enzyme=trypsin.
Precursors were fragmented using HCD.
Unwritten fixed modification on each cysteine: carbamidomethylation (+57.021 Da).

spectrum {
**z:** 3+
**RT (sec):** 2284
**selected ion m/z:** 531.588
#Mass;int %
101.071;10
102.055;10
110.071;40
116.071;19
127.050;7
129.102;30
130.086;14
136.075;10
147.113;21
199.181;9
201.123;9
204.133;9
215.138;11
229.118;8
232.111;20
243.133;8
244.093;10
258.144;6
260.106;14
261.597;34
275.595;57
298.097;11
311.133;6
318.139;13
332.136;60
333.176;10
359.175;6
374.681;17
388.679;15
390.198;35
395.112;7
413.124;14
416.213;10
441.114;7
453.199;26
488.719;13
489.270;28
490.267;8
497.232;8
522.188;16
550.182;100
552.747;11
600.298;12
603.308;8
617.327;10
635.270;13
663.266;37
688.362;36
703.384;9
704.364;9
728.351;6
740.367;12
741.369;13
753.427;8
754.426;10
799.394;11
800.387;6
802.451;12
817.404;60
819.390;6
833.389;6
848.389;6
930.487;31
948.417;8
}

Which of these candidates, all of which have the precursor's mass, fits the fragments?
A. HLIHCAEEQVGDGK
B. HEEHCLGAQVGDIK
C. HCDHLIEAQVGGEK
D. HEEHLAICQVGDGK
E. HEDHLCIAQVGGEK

Option C.

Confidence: 99%
What each peak is: 101.07 immonium Q; 102.06 immonium E; 110.07 immonium H; 129.10 y(1)-H2O; 130.09 y(1)-NH3; 147.11 y(1); 215.14 IE-CO internal; 243.13 IE internal; 244.09 GGE internal; 258.14 y(2)-H2O; 275.60 b(4) 2+; 298.10 b(2); 332.14 b(5) 2+; 333.18 y(3); 388.68 b(6) 2+; 390.20 y(4); 395.11 b(3)-H2O; 413.12 b(3); 453.20 b(7) 2+; 488.72 b(8) 2+; 489.27 y(5); 522.19 a(4); 550.18 b(4); 552.75 b(9) 2+; 600.30 y(6)-NH3; 617.33 y(6); 635.27 a(5); 663.27 b(5); 688.36 y(7); 728.35 y(13) 2+; 799.39 y(8)-H2O; 817.40 y(8); 930.49 y(9)